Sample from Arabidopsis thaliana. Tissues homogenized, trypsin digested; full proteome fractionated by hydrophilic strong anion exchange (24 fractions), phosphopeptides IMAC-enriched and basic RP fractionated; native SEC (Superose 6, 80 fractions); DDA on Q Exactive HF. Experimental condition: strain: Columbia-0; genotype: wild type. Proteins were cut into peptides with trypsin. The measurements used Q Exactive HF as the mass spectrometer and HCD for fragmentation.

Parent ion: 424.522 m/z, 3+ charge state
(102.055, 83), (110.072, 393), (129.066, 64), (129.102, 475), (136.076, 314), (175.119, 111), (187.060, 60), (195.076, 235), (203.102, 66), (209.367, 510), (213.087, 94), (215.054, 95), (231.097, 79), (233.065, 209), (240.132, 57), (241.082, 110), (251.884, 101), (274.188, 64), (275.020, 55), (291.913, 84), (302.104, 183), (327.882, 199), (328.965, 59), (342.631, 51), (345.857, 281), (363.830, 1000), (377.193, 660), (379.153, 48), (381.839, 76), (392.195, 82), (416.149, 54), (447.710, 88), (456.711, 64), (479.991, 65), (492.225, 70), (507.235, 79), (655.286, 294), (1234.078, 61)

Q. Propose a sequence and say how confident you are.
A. EETEKYDW[Oxidation]R [90%]

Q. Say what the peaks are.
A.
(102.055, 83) [a1], (110.072, 393) [?], (129.066, 64) [?], (129.102, 475) [?], (136.076, 314) [Y immonium], (175.119, 111) [y1], (187.060, 60) [?], (195.076, 235) [?], (203.102, 66) [?], (209.367, 510) [?], (213.087, 94) [?], (215.054, 95) [?], (231.097, 79) [a2], (233.065, 209) [?], (240.132, 57) [?], (241.082, 110) [b2-H2O], (251.884, 101) [?], (274.188, 64) [?], (275.020, 55) [?], (291.913, 84) [?], (302.104, 183) [?], (327.882, 199) [?], (328.965, 59) [?], (342.631, 51) [?], (345.857, 281) [?], (363.830, 1000) [?], (377.193, 660) [y2], (379.153, 48) [?], (381.839, 76) [?], (392.195, 82) [y5²⁺], (416.149, 54) [?], (447.710, 88) [y6-H2O²⁺], (456.711, 64) [y6²⁺], (479.991, 65) [?], (492.225, 70) [y3], (507.235, 79) [y7²⁺], (655.286, 294) [y4], (1234.078, 61) [?]

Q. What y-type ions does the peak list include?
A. y1, y2, y3, y4, y5, y6 and y7.

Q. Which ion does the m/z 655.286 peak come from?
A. The ion observed at m/z 655.286 is y4. It represents the last 4 residues (YDWR), charge 1+.

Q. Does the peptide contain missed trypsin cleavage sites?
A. 1 missed: after K5.